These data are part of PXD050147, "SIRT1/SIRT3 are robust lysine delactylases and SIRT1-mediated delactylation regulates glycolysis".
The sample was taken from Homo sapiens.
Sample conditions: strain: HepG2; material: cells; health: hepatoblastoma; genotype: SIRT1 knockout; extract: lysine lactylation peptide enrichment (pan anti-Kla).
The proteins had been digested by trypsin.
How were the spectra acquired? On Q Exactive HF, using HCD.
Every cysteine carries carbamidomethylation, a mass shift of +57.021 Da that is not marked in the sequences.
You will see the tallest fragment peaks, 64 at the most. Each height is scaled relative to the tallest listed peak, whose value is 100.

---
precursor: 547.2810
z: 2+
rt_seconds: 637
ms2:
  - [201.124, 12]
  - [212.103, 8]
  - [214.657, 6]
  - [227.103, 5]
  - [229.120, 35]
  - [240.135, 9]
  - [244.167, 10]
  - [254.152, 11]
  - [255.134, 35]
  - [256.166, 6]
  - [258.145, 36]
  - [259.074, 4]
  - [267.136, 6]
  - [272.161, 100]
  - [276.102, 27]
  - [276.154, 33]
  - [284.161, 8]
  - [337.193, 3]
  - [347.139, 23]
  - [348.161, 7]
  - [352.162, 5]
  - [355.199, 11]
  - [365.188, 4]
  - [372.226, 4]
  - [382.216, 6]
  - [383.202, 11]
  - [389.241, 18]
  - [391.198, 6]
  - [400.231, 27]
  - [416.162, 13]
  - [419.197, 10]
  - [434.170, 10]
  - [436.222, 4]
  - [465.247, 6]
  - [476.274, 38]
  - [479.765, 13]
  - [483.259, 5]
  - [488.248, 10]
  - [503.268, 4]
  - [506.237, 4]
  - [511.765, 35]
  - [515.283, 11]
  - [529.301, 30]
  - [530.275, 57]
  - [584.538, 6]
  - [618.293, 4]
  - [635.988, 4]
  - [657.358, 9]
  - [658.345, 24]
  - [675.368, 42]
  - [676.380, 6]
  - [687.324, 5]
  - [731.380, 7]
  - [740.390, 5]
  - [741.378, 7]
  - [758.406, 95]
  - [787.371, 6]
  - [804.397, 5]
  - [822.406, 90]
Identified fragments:
y2 +EK: 276.154
y3 +I: 389.241
y4 +S: 476.274
y6 +QA: 675.368
y7 +M[Oxidation]: 822.406
y8^2+ +K[Lactyl]: 511.765
b2 +AK[Lactyl]: 272.161
b3 +M[Oxidation]: 419.197
b5 +QA: 618.293
y2-18: 258.145
y5-18: 529.301
y6-18: 657.358
y6-17: 658.345
y7-64: 758.406
y7-18: 804.397
y8-64^2+: 479.765
b2-18: 254.152
b2-17: 255.134
b3-64: 355.199
b4-64: 483.259
a2: 244.167
a3: 391.198
prec-64^2+: 515.283
internal SI: 201.124
internal M[Oxidation]Q: 276.102
internal M[Oxidation]QA: 347.139
internal K[Lactyl]M[Oxidation]: 348.161
internal M[Oxidation]QAS: 434.170
Best candidate: AK[Lactyl]M[Oxidation]QASIEK
Reliability: 0.75
Measured neutral mass: 1092.547 Da